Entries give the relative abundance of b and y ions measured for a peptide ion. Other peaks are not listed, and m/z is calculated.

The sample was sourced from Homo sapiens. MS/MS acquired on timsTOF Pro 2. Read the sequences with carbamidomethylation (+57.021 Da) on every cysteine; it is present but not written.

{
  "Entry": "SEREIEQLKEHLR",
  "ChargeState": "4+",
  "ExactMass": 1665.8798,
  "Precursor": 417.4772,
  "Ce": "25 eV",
  "peaks": [[425.262, 100, "y3"], [341.703, 83, "y5(2+)"], [502.226, 64, "b4"], [744.352, 60, "b6"], [795.484, 50, "y6"], [373.183, 49, "b3"], [308.158, 47, "b5(2+)"], [682.399, 33, "y5"], [554.305, 14, "y4"]]
}

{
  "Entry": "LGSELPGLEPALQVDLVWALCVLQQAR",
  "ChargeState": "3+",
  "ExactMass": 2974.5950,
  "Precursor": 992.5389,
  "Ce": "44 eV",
  "peaks": [[987.540, 100, "y8"], [1244.657, 70, "y10"], [896.472, 60, "b9"], [502.273, 57, "y4"], [615.357, 57, "y5"], [374.215, 45, "y3"], [500.271, 26, "b5"], [654.346, 23, "b7"]]
}

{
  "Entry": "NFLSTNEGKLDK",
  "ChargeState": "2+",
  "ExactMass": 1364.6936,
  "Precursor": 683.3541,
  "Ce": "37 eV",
  "peaks": [[560.340, 100, "y5"], [375.224, 98, "y3"], [689.383, 98, "y6"], [991.505, 96, "y9"], [991.484, 85, "b9"], [375.203, 57, "b3"], [262.119, 39, "b2"], [904.473, 39, "y8"], [803.426, 37, "y7"], [1104.568, 31, "b10"], [1104.589, 30, "y10"], [1219.595, 18, "b11"], [806.368, 16, "b7"]]
}

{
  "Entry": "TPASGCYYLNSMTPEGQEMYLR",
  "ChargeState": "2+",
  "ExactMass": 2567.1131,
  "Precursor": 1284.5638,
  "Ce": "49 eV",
  "peaks": [[737.292, 100, "b7"], [1122.525, 58, "y9"], [582.307, 51, "y4"], [1223.573, 47, "y10"], [1441.645, 21, "y12"], [1446.603, 21, "b13"], [896.429, 19, "y7"]]
}

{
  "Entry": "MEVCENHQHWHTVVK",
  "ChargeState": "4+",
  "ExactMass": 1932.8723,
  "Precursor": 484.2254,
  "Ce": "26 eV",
  "peaks": [[583.356, 100, "y5"], [586.310, 76, "y9(2+)"], [446.297, 69, "y4"], [787.868, 65, "y12(2+)"], [707.852, 46, "y11(2+)"], [906.494, 40, "y7"], [1285.655, 36, "y10"], [1034.553, 33, "y8"], [345.250, 29, "y3"], [769.436, 13, "y6"]]
}